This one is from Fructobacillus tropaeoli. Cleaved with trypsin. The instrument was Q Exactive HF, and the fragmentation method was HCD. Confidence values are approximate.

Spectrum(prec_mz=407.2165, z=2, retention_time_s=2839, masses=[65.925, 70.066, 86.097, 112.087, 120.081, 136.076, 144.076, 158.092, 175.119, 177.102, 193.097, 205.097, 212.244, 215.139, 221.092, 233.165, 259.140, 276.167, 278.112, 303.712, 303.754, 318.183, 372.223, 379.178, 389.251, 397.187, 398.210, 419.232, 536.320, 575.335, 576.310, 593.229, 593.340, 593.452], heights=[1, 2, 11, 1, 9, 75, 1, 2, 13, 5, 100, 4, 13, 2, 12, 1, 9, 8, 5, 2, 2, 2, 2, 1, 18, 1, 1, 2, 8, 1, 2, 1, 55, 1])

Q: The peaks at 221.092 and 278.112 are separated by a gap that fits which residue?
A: The step is 57.020; glycine (G) has residue mass 57.021 and matches it.

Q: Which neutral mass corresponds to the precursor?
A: 812.418 Da, obtained as 2 × (m/z − 1.00728).

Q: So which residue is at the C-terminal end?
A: Arginine, symbol R.

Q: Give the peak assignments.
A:
193.097,a2+
136.076,immonium Y
593.340,y5+
389.251,y3+
175.119,y1+
221.092,b2+
86.097,immonium L/I
259.140,y2-NH3+
120.081,immonium F
536.320,y4+
276.167,y2+
177.102,int GF-CO
278.112,b3+
205.097,int GF
158.092,y1-NH3+
576.310,y5-NH3+
215.139,int IT
372.223,y3-NH3+
419.232,int GFIT
318.183,int GFI
398.210,parent-H2O++
112.087,immonium R-NH3
575.335,y5-H2O+

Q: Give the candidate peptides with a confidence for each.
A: GYGFITR
Match confidence: 0.99